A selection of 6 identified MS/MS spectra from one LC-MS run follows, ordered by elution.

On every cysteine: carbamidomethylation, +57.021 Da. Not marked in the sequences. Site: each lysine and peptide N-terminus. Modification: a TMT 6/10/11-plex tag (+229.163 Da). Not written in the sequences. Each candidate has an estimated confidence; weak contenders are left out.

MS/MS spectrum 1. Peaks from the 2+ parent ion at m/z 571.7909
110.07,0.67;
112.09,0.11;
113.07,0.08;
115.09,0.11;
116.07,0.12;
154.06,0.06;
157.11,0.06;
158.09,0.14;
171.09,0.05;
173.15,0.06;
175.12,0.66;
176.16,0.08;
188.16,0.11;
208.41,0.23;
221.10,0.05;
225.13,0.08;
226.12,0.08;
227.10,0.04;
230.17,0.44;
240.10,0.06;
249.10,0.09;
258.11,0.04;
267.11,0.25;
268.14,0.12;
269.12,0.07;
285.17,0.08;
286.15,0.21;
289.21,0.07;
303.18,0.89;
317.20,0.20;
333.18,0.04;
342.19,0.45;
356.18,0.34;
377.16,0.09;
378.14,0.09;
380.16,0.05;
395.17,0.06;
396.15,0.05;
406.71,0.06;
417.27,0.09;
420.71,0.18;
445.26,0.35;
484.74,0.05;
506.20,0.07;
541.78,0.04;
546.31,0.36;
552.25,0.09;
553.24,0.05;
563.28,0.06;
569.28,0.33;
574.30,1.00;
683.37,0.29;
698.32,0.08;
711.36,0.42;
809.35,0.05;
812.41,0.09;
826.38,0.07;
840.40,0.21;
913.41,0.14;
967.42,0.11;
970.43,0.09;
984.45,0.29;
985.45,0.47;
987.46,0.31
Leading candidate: SQEHEQR
Confidence: very high
PTMs: only the fixed ones | Share of listed intensity explained: 70%
Peak identities:
110.07,0.67 <immonium H>;
112.09,0.11 <immonium R-NH3>;
113.07,0.08 <unassigned>;
115.09,0.11 <unassigned>;
116.07,0.12 <unassigned>;
154.06,0.06 <unassigned>;
157.11,0.06 <y1-H2O>;
158.09,0.14 <y1-NH3>;
171.09,0.05 <unassigned>;
173.15,0.06 <unassigned>;
175.12,0.66 <y1>;
176.16,0.08 <unassigned>;
188.16,0.11 <unassigned>;
208.41,0.23 <unassigned>;
221.10,0.05 <unassigned>;
225.13,0.08 <unassigned>;
226.12,0.08 <unassigned>;
227.10,0.04 <unassigned>;
230.17,0.44 <intact tag>;
240.10,0.06 <internal-QE-H2O>;
249.10,0.09 <internal-EH-H2O>;
258.11,0.04 <internal-QE>;
267.11,0.25 <internal-EH>;
268.14,0.12 <unassigned>;
269.12,0.07 <unassigned>;
285.17,0.08 <y2-H2O>;
286.15,0.21 <y2-NH3>;
289.21,0.07 <a1>;
303.18,0.89 <y2>;
317.20,0.20 <b1>;
333.18,0.04 <unassigned>;
342.19,0.45 <unassigned>;
356.18,0.34 <b4++>;
377.16,0.09 <internal-QEH-H2O>;
378.14,0.09 <internal-EHE-H2O>;
380.16,0.05 <unassigned>;
395.17,0.06 <internal-QEH>;
396.15,0.05 <internal-EHE>;
406.71,0.06 <unassigned>;
417.27,0.09 <a2>;
420.71,0.18 <b5++>;
445.26,0.35 <b2>;
484.74,0.05 <b6++>;
506.20,0.07 <unassigned>;
541.78,0.04 <unassigned>;
546.31,0.36 <a3>;
552.25,0.09 <y4-NH3>;
553.24,0.05 <unassigned>;
563.28,0.06 <prec-NH3++>;
569.28,0.33 <y4>;
574.30,1.00 <b3>;
683.37,0.29 <a4>;
698.32,0.08 <y5>;
711.36,0.42 <b4>;
809.35,0.05 <y6-NH3>;
812.41,0.09 <a5>;
826.38,0.07 <y6>;
840.40,0.21 <b5>;
913.41,0.14 <unassigned>;
967.42,0.11 <unassigned>;
970.43,0.09 <unassigned>;
984.45,0.29 <unassigned>;
985.45,0.47 <unassigned>;
987.46,0.31 <unassigned>

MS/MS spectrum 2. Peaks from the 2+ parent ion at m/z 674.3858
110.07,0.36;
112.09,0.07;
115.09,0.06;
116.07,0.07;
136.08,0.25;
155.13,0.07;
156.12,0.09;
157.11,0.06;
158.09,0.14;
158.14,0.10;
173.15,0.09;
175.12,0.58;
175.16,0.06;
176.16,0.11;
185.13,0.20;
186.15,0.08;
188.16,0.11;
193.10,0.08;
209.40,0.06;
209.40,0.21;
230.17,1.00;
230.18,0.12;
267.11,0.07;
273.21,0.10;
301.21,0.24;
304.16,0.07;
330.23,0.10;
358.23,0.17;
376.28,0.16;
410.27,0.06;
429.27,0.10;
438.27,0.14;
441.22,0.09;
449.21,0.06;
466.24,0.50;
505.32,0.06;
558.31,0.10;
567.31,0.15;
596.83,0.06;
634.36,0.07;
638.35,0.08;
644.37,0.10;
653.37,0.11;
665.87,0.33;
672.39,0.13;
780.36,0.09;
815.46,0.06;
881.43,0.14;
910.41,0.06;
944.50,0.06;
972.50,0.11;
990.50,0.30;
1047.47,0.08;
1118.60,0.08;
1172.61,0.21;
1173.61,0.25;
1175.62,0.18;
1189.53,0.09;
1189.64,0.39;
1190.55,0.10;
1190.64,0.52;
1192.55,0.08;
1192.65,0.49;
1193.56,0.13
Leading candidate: QAEREEK
Confidence: high
PTMs: only the fixed ones | Share of listed intensity explained: 22%
Peak identities:
110.07,0.36 <unassigned>;
112.09,0.07 <immonium R-NH3>;
115.09,0.06 <unassigned>;
116.07,0.07 <unassigned>;
136.08,0.25 <unassigned>;
155.13,0.07 <unassigned>;
156.12,0.09 <unassigned>;
157.11,0.06 <unassigned>;
158.09,0.14 <unassigned>;
158.14,0.10 <unassigned>;
173.15,0.09 <unassigned>;
175.12,0.58 <unassigned>;
175.16,0.06 <unassigned>;
176.16,0.11 <unassigned>;
185.13,0.20 <unassigned>;
186.15,0.08 <unassigned>;
188.16,0.11 <unassigned>;
193.10,0.08 <unassigned>;
209.40,0.06 <unassigned>;
209.40,0.21 <unassigned>;
230.17,1.00 <intact tag>;
230.18,0.12 <unassigned>;
267.11,0.07 <unassigned>;
273.21,0.10 <unassigned>;
301.21,0.24 <unassigned>;
304.16,0.07 <unassigned>;
330.23,0.10 <a1>;
358.23,0.17 <b1>;
376.28,0.16 <y1>;
410.27,0.06 <unassigned>;
429.27,0.10 <b2>;
438.27,0.14 <unassigned>;
441.22,0.09 <unassigned>;
449.21,0.06 <unassigned>;
466.24,0.50 <unassigned>;
505.32,0.06 <y2>;
558.31,0.10 <b3>;
567.31,0.15 <unassigned>;
596.83,0.06 <unassigned>;
634.36,0.07 <y3>;
638.35,0.08 <unassigned>;
644.37,0.10 <unassigned>;
653.37,0.11 <unassigned>;
665.87,0.33 <prec-NH3++>;
672.39,0.13 <unassigned>;
780.36,0.09 <unassigned>;
815.46,0.06 <unassigned>;
881.43,0.14 <unassigned>;
910.41,0.06 <unassigned>;
944.50,0.06 <a6>;
972.50,0.11 <b6>;
990.50,0.30 <unassigned>;
1047.47,0.08 <unassigned>;
1118.60,0.08 <unassigned>;
1172.61,0.21 <unassigned>;
1173.61,0.25 <unassigned>;
1175.62,0.18 <unassigned>;
1189.53,0.09 <unassigned>;
1189.64,0.39 <unassigned>;
1190.55,0.10 <unassigned>;
1190.64,0.52 <unassigned>;
1192.55,0.08 <unassigned>;
1192.65,0.49 <unassigned>;
1193.56,0.13 <unassigned>

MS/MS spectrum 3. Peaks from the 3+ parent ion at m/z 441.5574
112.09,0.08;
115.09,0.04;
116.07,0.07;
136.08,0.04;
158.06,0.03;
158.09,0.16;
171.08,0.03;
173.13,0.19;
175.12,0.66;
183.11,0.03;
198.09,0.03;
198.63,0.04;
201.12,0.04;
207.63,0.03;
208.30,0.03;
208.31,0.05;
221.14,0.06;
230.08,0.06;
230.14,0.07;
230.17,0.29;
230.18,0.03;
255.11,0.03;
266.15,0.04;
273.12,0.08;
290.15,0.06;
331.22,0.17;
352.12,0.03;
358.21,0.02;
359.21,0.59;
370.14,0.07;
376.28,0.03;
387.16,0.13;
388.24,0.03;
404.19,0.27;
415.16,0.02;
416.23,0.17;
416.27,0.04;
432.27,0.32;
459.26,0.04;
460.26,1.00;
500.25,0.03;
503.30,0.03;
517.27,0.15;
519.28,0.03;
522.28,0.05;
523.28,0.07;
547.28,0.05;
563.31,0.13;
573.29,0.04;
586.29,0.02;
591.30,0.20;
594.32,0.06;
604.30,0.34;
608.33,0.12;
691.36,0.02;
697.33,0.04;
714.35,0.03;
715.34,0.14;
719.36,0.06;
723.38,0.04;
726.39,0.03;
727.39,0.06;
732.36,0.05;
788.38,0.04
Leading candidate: ETMQSLNDR
Confidence: very high
PTMs: only the fixed ones | Share of listed intensity explained: 76%
Peak identities:
112.09,0.08 <immonium R-NH3>;
115.09,0.04 <unassigned>;
116.07,0.07 <unassigned>;
136.08,0.04 <unassigned>;
158.06,0.03 <unassigned>;
158.09,0.16 <y1-NH3>;
171.08,0.03 <unassigned>;
173.13,0.19 <internal-SL-CO>;
175.12,0.66 <y1>;
183.11,0.03 <internal-SL-H2O>;
198.09,0.03 <unassigned>;
198.63,0.04 <unassigned>;
201.12,0.04 <internal-SL>;
207.63,0.03 <unassigned>;
208.30,0.03 <unassigned>;
208.31,0.05 <unassigned>;
221.14,0.06 <unassigned>;
230.08,0.06 <internal-ND>;
230.14,0.07 <unassigned>;
230.17,0.29 <intact tag>;
230.18,0.03 <unassigned>;
255.11,0.03 <unassigned>;
266.15,0.04 <unassigned>;
273.12,0.08 <y2-NH3>;
290.15,0.06 <y2>;
331.22,0.17 <a1>;
352.12,0.03 <unassigned>;
358.21,0.02 <unassigned>;
359.21,0.59 <b1>;
370.14,0.07 <unassigned>;
376.28,0.03 <unassigned>;
387.16,0.13 <y3-NH3>;
388.24,0.03 <unassigned>;
404.19,0.27 <y3>;
415.16,0.02 <unassigned>;
416.23,0.17 <unassigned>;
416.27,0.04 <unassigned>;
432.27,0.32 <a2>;
459.26,0.04 <unassigned>;
460.26,1.00 <b2>;
500.25,0.03 <y4-NH3>;
503.30,0.03 <unassigned>;
517.27,0.15 <y4>;
519.28,0.03 <unassigned>;
522.28,0.05 <unassigned>;
523.28,0.07 <unassigned>;
547.28,0.05 <unassigned>;
563.31,0.13 <a3>;
573.29,0.04 <b3-H2O>;
586.29,0.02 <y5-H2O>;
591.30,0.20 <b3>;
594.32,0.06 <unassigned>;
604.30,0.34 <y5>;
608.33,0.12 <unassigned>;
691.36,0.02 <a4>;
697.33,0.04 <unassigned>;
714.35,0.03 <y6-H2O>;
715.34,0.14 <y6-NH3>;
719.36,0.06 <b4>;
723.38,0.04 <unassigned>;
726.39,0.03 <unassigned>;
727.39,0.06 <unassigned>;
732.36,0.05 <y6>;
788.38,0.04 <b5-H2O>

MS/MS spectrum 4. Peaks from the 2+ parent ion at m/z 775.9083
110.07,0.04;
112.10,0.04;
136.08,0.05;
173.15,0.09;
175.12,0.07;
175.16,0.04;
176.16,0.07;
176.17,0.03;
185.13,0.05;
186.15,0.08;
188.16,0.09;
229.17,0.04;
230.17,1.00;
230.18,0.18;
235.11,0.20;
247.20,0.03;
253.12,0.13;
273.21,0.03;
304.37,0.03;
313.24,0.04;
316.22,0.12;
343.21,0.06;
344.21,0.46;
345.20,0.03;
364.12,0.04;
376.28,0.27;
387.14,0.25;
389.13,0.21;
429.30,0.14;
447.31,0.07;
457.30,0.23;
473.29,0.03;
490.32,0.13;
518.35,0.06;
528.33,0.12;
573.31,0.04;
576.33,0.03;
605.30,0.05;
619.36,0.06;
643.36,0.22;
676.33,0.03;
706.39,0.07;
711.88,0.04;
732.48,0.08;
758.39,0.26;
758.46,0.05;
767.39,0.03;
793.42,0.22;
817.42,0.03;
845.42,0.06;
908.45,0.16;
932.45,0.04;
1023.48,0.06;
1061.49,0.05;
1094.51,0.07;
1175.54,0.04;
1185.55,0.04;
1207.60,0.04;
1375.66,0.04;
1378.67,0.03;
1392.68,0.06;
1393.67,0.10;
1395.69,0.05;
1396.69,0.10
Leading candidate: NLADDSSENK
Confidence: very high
PTMs: only the fixed ones | Share of listed intensity explained: 62%
Peak identities:
110.07,0.04 <unassigned>;
112.10,0.04 <unassigned>;
136.08,0.05 <unassigned>;
173.15,0.09 <unassigned>;
175.12,0.07 <unassigned>;
175.16,0.04 <unassigned>;
176.16,0.07 <unassigned>;
176.17,0.03 <unassigned>;
185.13,0.05 <internal-LA>;
186.15,0.08 <unassigned>;
188.16,0.09 <unassigned>;
229.17,0.04 <unassigned>;
230.17,1.00 <intact tag>;
230.18,0.18 <unassigned>;
235.11,0.20 <unassigned>;
247.20,0.03 <unassigned>;
253.12,0.13 <unassigned>;
273.21,0.03 <unassigned>;
304.37,0.03 <unassigned>;
313.24,0.04 <unassigned>;
316.22,0.12 <a1>;
343.21,0.06 <unassigned>;
344.21,0.46 <b1>;
345.20,0.03 <unassigned>;
364.12,0.04 <unassigned>;
376.28,0.27 <y1>;
387.14,0.25 <unassigned>;
389.13,0.21 <internal-ADDS>;
429.30,0.14 <a2>;
447.31,0.07 <unassigned>;
457.30,0.23 <b2>;
473.29,0.03 <y2-NH3>;
490.32,0.13 <y2>;
518.35,0.06 <unassigned>;
528.33,0.12 <b3>;
573.31,0.04 <unassigned>;
576.33,0.03 <unassigned>;
605.30,0.05 <unassigned>;
619.36,0.06 <y3>;
643.36,0.22 <b4>;
676.33,0.03 <unassigned>;
706.39,0.07 <y4>;
711.88,0.04 <unassigned>;
732.48,0.08 <unassigned>;
758.39,0.26 <b5>;
758.46,0.05 <unassigned>;
767.39,0.03 <prec-NH3++>;
793.42,0.22 <y5>;
817.42,0.03 <a6>;
845.42,0.06 <b6>;
908.45,0.16 <y6>;
932.45,0.04 <b7>;
1023.48,0.06 <y7>;
1061.49,0.05 <b8>;
1094.51,0.07 <y8>;
1175.54,0.04 <b9>;
1185.55,0.04 <unassigned>;
1207.60,0.04 <y9>;
1375.66,0.04 <unassigned>;
1378.67,0.03 <unassigned>;
1392.68,0.06 <unassigned>;
1393.67,0.10 <unassigned>;
1395.69,0.05 <unassigned>;
1396.69,0.10 <unassigned>

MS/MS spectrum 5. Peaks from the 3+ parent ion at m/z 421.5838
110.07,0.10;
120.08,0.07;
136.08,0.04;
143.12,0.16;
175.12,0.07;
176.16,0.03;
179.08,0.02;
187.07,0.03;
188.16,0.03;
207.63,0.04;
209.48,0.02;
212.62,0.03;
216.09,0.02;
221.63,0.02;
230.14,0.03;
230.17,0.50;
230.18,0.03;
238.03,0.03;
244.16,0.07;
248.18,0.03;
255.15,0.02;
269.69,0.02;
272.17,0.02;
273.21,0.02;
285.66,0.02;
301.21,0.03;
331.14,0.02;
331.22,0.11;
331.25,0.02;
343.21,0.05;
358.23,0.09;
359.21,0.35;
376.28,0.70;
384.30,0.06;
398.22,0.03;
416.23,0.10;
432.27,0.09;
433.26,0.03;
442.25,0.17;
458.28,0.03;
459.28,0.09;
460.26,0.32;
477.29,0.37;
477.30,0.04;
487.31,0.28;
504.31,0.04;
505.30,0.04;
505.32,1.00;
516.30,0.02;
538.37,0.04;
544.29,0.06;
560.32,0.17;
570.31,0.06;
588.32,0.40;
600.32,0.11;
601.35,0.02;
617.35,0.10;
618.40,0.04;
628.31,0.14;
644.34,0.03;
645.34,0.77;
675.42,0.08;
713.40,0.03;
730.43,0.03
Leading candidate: ETQGIEK
Confidence: very high
PTMs: only the fixed ones | Share of listed intensity explained: 70%
Peak identities:
110.07,0.10 <unassigned>;
120.08,0.07 <unassigned>;
136.08,0.04 <unassigned>;
143.12,0.16 <unassigned>;
175.12,0.07 <unassigned>;
176.16,0.03 <unassigned>;
179.08,0.02 <unassigned>;
187.07,0.03 <unassigned>;
188.16,0.03 <unassigned>;
207.63,0.04 <unassigned>;
209.48,0.02 <unassigned>;
212.62,0.03 <unassigned>;
216.09,0.02 <unassigned>;
221.63,0.02 <unassigned>;
230.14,0.03 <unassigned>;
230.17,0.50 <intact tag>;
230.18,0.03 <unassigned>;
238.03,0.03 <unassigned>;
244.16,0.07 <y2-H2O++>;
248.18,0.03 <unassigned>;
255.15,0.02 <unassigned>;
269.69,0.02 <unassigned>;
272.17,0.02 <unassigned>;
273.21,0.02 <unassigned>;
285.66,0.02 <unassigned>;
301.21,0.03 <unassigned>;
331.14,0.02 <unassigned>;
331.22,0.11 <a1>;
331.25,0.02 <unassigned>;
343.21,0.05 <unassigned>;
358.23,0.09 <unassigned>;
359.21,0.35 <b1>;
376.28,0.70 <y1>;
384.30,0.06 <unassigned>;
398.22,0.03 <unassigned>;
416.23,0.10 <unassigned>;
432.27,0.09 <a2>;
433.26,0.03 <unassigned>;
442.25,0.17 <b2-H2O>;
458.28,0.03 <unassigned>;
459.28,0.09 <unassigned>;
460.26,0.32 <b2>;
477.29,0.37 <unassigned>;
477.30,0.04 <unassigned>;
487.31,0.28 <y2-H2O>;
504.31,0.04 <unassigned>;
505.30,0.04 <unassigned>;
505.32,1.00 <y2>;
516.30,0.02 <unassigned>;
538.37,0.04 <unassigned>;
544.29,0.06 <unassigned>;
560.32,0.17 <a3>;
570.31,0.06 <b3-H2O>;
588.32,0.40 <b3>;
600.32,0.11 <unassigned>;
601.35,0.02 <unassigned>;
617.35,0.10 <a4>;
618.40,0.04 <y3>;
628.31,0.14 <b4-NH3>;
644.34,0.03 <unassigned>;
645.34,0.77 <b4>;
675.42,0.08 <y4>;
713.40,0.03 <unassigned>;
730.43,0.03 <unassigned>

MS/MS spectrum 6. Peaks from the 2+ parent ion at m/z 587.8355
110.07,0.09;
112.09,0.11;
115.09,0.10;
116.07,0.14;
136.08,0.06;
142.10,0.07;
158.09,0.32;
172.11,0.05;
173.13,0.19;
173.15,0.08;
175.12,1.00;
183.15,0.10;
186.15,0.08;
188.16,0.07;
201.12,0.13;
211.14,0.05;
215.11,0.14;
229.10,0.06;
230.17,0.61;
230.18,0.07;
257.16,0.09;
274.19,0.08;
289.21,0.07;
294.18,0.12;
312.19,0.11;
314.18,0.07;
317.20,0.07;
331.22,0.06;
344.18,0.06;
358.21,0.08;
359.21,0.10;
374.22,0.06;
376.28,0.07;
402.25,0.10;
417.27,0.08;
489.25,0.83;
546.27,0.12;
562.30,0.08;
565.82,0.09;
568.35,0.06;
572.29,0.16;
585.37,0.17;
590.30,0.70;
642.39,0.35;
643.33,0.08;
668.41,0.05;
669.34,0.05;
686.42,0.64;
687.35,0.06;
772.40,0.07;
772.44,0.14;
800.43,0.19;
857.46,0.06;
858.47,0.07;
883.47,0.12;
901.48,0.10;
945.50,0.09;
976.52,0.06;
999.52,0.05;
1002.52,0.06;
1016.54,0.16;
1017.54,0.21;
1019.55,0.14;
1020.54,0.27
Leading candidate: SGDTPITVR
Confidence: very high
PTMs: only the fixed ones | Share of listed intensity explained: 66%
Peak identities:
110.07,0.09 <unassigned>;
112.09,0.11 <immonium R-NH3>;
115.09,0.10 <unassigned>;
116.07,0.14 <unassigned>;
136.08,0.06 <unassigned>;
142.10,0.07 <unassigned>;
158.09,0.32 <y1-NH3>;
172.11,0.05 <unassigned>;
173.13,0.19 <internal-TV-CO>;
173.15,0.08 <unassigned>;
175.12,1.00 <y1>;
183.15,0.10 <internal-PI-CO>;
186.15,0.08 <unassigned>;
188.16,0.07 <unassigned>;
201.12,0.13 <internal-TV>;
211.14,0.05 <internal-PI>;
215.11,0.14 <unassigned>;
229.10,0.06 <unassigned>;
230.17,0.61 <intact tag>;
230.18,0.07 <unassigned>;
257.16,0.09 <y2-NH3>;
274.19,0.08 <y2>;
289.21,0.07 <a1>;
294.18,0.12 <internal-TPI-H2O>;
312.19,0.11 <internal-TPI>;
314.18,0.07 <unassigned>;
317.20,0.07 <b1>;
331.22,0.06 <unassigned>;
344.18,0.06 <unassigned>;
358.21,0.08 <y3-NH3>;
359.21,0.10 <unassigned>;
374.22,0.06 <b2>;
376.28,0.07 <unassigned>;
402.25,0.10 <unassigned>;
417.27,0.08 <unassigned>;
489.25,0.83 <b3>;
546.27,0.12 <unassigned>;
562.30,0.08 <a4>;
565.82,0.09 <unassigned>;
568.35,0.06 <y5-NH3>;
572.29,0.16 <b4-H2O>;
585.37,0.17 <y5>;
590.30,0.70 <b4>;
642.39,0.35 <unassigned>;
643.33,0.08 <unassigned>;
668.41,0.05 <y6-H2O>;
669.34,0.05 <b5-H2O>;
686.42,0.64 <y6>;
687.35,0.06 <b5>;
772.40,0.07 <unassigned>;
772.44,0.14 <a6>;
800.43,0.19 <b6>;
857.46,0.06 <unassigned>;
858.47,0.07 <y8>;
883.47,0.12 <b7-H2O>;
901.48,0.10 <b7>;
945.50,0.09 <unassigned>;
976.52,0.06 <unassigned>;
999.52,0.05 <unassigned>;
1002.52,0.06 <unassigned>;
1016.54,0.16 <unassigned>;
1017.54,0.21 <unassigned>;
1019.55,0.14 <unassigned>;
1020.54,0.27 <unassigned>

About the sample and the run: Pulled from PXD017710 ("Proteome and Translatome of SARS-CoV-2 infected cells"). Species of origin: Homo sapiens. Peptides were produced with trypsin as the protease. Fragmentation was carried out by HCD, with Q Exactive HF as the instrument.